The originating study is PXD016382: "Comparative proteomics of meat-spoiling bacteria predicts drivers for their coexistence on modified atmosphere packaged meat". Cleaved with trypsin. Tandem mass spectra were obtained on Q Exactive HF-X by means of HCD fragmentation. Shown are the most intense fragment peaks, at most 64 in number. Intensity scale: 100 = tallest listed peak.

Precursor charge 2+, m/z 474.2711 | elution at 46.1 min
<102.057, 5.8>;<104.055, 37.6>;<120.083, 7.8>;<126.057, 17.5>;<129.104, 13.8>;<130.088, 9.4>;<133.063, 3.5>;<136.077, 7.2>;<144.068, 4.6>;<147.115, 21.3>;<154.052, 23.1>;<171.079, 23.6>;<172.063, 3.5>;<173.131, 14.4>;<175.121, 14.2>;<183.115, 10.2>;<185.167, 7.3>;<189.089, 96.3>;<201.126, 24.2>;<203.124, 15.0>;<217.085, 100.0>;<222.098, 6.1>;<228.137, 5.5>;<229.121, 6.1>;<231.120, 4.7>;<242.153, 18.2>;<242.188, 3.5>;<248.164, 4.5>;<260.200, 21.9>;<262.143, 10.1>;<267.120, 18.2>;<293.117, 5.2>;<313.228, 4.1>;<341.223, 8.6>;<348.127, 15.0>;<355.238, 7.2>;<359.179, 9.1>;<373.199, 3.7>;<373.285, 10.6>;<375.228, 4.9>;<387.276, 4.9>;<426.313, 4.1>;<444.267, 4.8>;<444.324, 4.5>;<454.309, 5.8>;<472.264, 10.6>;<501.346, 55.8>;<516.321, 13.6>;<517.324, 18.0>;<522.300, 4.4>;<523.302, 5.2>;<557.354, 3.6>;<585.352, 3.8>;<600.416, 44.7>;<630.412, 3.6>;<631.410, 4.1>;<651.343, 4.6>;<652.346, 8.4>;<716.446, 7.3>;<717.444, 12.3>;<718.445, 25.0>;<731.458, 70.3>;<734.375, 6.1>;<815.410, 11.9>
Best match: SEMVGALLK, probability 0.99
Molecular formula: C41H74N10O13S | Calculated mass: 946.5158 Da | Precursor error: +12.5 ppm | Backbone bonds with an ion: 7 of 8 | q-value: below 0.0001 | Measured neutral mass: 946.528 Da | Residues the ladder does not order: S1-E2
What each peak is: imm E = 102.057 | imm M = 104.055 | y1-H2O = 129.104 | y1-NH3 = 130.088 | y1 = 147.115 | a2 = 189.089 | MV-CO internal = 203.124 | b2 = 217.085 | VGA internal = 228.137 | MV internal = 231.120 | GAL internal = 242.153 | y2-H2O = 242.188 | y2 = 260.200 | VGAL internal = 341.223 | b3 = 348.127 | GALL internal = 355.238 | MVGA internal = 359.179 | y3 = 373.285 | y4-H2O = 426.313 | y4 = 444.324 | y5 = 501.346 | y6 = 600.416 | y7 = 731.458